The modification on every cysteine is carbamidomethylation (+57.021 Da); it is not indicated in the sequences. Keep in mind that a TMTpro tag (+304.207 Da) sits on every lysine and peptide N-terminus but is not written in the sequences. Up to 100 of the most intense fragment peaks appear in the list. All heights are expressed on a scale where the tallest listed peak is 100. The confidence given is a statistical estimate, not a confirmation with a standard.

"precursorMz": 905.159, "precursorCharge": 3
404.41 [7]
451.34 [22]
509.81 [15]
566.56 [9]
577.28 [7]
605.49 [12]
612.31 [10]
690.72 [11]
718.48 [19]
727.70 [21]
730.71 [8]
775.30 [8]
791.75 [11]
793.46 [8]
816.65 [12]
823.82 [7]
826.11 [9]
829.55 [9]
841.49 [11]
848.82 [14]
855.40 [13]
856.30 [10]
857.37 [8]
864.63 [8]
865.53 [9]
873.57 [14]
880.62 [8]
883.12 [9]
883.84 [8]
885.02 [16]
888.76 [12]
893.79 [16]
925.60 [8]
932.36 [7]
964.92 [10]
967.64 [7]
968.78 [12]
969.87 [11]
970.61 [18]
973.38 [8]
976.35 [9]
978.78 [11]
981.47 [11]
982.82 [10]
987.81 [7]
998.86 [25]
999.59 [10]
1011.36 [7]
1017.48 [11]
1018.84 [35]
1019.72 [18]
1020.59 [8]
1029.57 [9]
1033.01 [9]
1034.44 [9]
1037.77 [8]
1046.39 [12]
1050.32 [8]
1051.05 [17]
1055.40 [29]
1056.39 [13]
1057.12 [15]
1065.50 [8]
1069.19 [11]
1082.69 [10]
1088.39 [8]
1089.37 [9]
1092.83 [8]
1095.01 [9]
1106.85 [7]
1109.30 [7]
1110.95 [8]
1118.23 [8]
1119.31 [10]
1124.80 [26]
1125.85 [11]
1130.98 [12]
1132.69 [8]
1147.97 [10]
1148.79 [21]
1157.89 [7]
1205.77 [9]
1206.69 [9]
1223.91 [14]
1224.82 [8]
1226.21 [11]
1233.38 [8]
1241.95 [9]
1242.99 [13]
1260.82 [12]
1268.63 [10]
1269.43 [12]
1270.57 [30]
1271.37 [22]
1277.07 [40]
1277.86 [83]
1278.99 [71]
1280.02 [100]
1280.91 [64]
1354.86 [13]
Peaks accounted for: 404.41 = y4^2 | 1037.77 = y6 +TE | 1124.80 = y7 +S | 1223.91 = y8 +V | 1354.86 = y9 +M | 727.70 = y10^2 +V | 848.82 = y12^2 +IE | 998.86 = y15^2 +GNE | 1055.40 = y16^2 +L | 605.49 = b2 +NW | 718.48 = b3 +L | 1260.82 = b8 | 1270.57 = b17^2 | 1106.85 = y7-H2O | 880.62 = b13-H2O^2 | 1018.84 = b15^2 or b6 | 1125.85 = y7 isotope | 1224.82 = y8 isotope
Candidate: NWLGNEIEVMVSTEEAKR (0.99)
Mods: only the fixed ones | Share of listed intensity explained: 20% | Bond coverage: 10 of 17 | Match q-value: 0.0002 | Observed mass: 2712.455 Da | Stretches of unproven order: N1-W2, G4-E6, I7-E8, T13-E14, E15-K17

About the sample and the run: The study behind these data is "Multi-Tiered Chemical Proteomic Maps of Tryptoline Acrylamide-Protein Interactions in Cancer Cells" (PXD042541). Sample origin: Homo sapiens. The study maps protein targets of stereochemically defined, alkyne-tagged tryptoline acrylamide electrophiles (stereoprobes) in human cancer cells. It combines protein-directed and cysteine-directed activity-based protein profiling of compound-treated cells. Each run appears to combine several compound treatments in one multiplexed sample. Sample details: strain: Ramos; material: cells. For digestion, trypsin was used. Fragmentation was done with CID. MS2 resolution: low (0.5 m/z tolerance).